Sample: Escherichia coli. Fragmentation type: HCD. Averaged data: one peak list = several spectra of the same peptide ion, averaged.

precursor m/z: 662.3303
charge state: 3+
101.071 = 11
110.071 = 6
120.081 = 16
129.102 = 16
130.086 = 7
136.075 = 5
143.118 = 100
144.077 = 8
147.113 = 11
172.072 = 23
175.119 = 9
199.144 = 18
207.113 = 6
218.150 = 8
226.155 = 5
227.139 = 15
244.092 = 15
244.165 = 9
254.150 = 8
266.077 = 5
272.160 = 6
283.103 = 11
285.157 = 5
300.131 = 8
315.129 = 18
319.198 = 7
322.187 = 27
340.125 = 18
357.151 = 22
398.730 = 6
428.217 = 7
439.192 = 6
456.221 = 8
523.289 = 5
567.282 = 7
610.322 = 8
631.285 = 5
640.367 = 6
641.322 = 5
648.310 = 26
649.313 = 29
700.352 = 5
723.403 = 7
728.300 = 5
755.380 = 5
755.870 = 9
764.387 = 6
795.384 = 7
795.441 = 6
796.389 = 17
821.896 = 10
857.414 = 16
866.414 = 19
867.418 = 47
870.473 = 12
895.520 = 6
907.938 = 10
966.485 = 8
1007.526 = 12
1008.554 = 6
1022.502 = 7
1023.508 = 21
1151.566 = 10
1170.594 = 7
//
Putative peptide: (+57.02)-LTADQTQYHFLSGFTAK 0.99
PTMs: carbamidomethylation on the N-terminus
Monoisotopic mass: 1983.9690 Da
Share of listed intensity explained: 44%
From protein: Phosphoenolpyruvate carboxykinase (ATP) (pckA, P22259)
Taxon: Escherichia coli
Order not fixed by the main ion series: T6-Q7, G13-F14
What each peak is: imm(Q) (101.071), imm(H) (110.071), imm(F) (120.081), y1-H2O (129.102), y1-NH3 (130.086), imm(Y) (136.075), a1 (143.118), y1 (147.113), y2 (218.150), a2 (244.165), b2-H2O (254.150), b2 (272.160), internal ADQ (315.129), y3 (319.198), y5 (523.289), y6 (610.322), y11-NH3++ (641.322), y12++ (700.352), y7 (723.403), y13-H2O++ (755.380), y13-NH3++ (755.870), y13++ (764.387), y14++ (821.896), y15++ (857.414), y8 (870.473), y16++ (907.938), y9 (1007.526), y10 (1170.594)